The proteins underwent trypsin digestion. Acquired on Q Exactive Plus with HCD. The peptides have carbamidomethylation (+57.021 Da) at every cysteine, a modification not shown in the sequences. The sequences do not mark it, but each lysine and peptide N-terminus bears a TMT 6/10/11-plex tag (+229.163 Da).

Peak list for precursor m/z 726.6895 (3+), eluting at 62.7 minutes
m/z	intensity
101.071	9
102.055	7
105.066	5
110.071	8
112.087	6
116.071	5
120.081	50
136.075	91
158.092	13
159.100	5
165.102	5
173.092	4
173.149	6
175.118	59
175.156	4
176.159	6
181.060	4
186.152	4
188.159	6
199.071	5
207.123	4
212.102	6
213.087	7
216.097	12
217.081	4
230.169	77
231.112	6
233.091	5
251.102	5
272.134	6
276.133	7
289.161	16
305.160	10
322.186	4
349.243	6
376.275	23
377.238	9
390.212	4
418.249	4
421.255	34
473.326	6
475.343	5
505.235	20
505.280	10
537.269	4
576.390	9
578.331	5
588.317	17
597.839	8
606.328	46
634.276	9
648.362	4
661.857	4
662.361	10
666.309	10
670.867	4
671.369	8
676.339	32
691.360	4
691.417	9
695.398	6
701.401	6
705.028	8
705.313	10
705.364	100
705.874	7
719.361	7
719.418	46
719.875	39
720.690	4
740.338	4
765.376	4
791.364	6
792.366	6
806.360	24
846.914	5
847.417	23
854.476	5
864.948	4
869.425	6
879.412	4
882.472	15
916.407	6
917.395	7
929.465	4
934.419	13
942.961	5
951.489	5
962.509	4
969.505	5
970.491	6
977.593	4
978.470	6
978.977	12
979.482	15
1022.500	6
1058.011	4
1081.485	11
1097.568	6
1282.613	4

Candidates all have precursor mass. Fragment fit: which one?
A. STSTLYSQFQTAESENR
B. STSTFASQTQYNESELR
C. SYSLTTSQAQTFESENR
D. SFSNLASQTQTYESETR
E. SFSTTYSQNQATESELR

STSTLYSQFQTAESENR (A). Matched fragment ions of the b and y series: 14 for A, 4 for B, 8 for C, 1 for D and 1 for E.

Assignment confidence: 0.99
Annotated peaks: {"101.07": "Imm-Q", "102.06": "Imm-E", "112.09": "Imm-R-NH3", "120.08": "Imm-F", "136.08": "Imm-Y", "158.09": "y1-NH3", "173.09": "internal TA", "175.12": "y1", "199.07": "internal ES-H2O", "216.10": "internal SQ", "217.08": "internal ES", "230.17": "whole tag", "233.09": "internal YS-H2O", "251.10": "internal YS", "272.13": "y2-NH3", "276.13": "internal QF", "289.16": "y2", "418.25": "b2", "505.24": "y4", "505.28": "b3", "578.33": "a4", "588.32": "b4-H2O", "606.33": "b4", "634.28": "y5", "701.40": "b5-H2O", "705.31": "y6", "806.36": "y7", "854.48": "a6", "882.47": "b6", "916.41": "y8-H2O", "917.40": "y8-NH3", "934.42": "y8", "951.49": "b7-H2O", "969.51": "b7", "1081.49": "y9", "1097.57": "b8"}